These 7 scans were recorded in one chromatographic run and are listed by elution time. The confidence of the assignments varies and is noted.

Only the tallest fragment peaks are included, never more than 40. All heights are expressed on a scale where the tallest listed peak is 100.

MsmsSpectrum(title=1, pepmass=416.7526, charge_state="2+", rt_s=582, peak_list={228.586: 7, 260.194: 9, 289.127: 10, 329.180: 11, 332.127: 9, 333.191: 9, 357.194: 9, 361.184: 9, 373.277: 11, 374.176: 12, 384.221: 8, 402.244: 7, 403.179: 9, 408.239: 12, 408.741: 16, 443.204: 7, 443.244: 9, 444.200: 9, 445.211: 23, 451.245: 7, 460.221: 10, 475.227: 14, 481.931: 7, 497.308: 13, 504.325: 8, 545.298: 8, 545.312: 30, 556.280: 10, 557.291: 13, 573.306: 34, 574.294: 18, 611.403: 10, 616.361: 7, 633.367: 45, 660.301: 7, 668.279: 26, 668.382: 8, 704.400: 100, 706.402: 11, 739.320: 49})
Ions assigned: none made
Shortlist: unidentified

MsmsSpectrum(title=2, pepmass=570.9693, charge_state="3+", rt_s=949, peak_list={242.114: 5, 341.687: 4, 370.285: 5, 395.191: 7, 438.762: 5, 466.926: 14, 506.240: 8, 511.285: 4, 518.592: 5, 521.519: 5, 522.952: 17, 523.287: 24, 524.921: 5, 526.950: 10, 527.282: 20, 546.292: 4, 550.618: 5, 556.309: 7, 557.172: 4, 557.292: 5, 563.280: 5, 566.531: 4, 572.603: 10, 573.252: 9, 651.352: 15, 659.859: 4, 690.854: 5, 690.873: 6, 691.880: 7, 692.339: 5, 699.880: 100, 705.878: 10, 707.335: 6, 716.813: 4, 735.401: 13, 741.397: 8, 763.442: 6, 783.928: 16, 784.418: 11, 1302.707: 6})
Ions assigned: none made
Shortlist: unknown

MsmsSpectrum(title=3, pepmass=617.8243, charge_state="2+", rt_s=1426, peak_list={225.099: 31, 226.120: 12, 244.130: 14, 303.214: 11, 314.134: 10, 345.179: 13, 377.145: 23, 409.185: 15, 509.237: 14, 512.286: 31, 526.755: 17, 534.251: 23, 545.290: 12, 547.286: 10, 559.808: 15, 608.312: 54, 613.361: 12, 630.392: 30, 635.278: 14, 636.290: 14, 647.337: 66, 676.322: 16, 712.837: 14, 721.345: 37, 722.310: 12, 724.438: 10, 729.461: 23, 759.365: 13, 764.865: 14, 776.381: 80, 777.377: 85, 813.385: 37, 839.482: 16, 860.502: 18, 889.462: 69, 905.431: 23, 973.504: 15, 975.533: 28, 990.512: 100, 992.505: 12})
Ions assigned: none made
Shortlist: unassigned
Some peaks fit a peptide that may have been co-isolated: SHPSPESC(+57.02)ENLVHEVK, 3+, precursor 616.96. Ions: b2 225.10, b4 409.19, y4 512.29, b6 635.28, b7 722.31, y6 724.44

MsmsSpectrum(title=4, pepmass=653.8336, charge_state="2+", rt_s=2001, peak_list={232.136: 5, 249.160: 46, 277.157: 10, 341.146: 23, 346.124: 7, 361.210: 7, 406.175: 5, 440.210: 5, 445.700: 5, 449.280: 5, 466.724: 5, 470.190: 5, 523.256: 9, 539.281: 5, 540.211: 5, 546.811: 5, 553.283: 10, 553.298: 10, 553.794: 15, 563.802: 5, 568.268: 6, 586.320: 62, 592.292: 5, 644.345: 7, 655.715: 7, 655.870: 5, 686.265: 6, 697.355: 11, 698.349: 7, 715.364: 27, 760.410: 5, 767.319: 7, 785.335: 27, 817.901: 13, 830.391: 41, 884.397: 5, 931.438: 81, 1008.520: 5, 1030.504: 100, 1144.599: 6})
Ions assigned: none made
Shortlist: not identified

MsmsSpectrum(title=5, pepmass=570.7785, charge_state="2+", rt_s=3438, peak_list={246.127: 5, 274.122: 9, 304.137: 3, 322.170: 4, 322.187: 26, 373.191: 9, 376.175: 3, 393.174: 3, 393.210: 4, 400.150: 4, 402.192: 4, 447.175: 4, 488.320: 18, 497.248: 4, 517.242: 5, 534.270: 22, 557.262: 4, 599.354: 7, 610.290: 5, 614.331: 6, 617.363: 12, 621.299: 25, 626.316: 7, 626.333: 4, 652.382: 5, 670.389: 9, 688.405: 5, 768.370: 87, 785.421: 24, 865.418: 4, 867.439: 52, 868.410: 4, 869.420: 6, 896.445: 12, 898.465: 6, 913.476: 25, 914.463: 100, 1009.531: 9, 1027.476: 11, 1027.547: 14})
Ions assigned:
322.19	y2
534.27	y4
621.30	y5
768.37	y6
867.44	y7
1027.48	y8
274.12	b2
373.19	b3
517.24	y4-NH3
376.18	y6-NH3^2
246.13	a2
Shortlist:
* IC(+57.02)VFSPDFR - 0.98
Elemental formula: C52H77N13O14S; Theoretical neutral mass: 1139.5434 Da; Bond coverage: 6 of 8

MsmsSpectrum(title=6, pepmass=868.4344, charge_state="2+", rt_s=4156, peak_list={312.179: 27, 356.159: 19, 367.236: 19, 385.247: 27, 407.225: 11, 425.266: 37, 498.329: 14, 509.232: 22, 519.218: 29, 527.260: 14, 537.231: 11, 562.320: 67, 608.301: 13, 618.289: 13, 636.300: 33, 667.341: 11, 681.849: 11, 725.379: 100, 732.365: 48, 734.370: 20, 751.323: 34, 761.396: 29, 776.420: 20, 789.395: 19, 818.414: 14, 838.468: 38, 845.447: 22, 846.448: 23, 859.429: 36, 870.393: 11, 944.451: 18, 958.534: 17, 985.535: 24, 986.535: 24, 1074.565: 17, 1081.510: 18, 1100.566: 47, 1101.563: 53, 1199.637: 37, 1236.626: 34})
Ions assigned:
1199.64	y9
681.85	y10^2
537.23	b4
356.16	b3-H2O
519.22	b4-H2O
859.43	parent-H2O^2
Shortlist:
* MIEYMKQTFFNRK - 0.45
Likely interfering peptide: VITAIYDLLGEENRK, 2+, precursor 867.48. Ions: b4 385.25, b5 498.33, y6 732.37, b7 776.42, y7 845.45, y8 958.53, y10 1236.63

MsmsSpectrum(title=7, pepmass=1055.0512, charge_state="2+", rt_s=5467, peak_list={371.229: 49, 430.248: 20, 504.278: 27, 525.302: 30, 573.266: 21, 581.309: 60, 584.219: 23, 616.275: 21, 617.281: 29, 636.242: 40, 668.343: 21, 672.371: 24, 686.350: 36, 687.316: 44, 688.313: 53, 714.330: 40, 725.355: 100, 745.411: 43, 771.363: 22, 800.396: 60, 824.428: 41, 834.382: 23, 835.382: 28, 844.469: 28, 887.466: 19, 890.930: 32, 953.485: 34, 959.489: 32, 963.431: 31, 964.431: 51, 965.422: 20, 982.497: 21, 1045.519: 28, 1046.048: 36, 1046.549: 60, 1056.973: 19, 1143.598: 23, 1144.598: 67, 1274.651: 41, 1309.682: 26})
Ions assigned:
1309.68	y12
573.27	b5
686.35	b6
800.40	b7
668.34	b6-H2O
1046.05	parent-H2O^2
1046.55	parent-H2O^2 isotope
Shortlist:
* FPNVDINPFLATTADAFQK - 0.60

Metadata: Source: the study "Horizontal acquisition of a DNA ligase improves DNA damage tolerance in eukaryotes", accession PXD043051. The biological source of the sample is Adineta vaga. Sample conditions: material: whole animal soluble protein extract. Proteolysis: trypsin. The mass spectrometer was timsTOF Pro.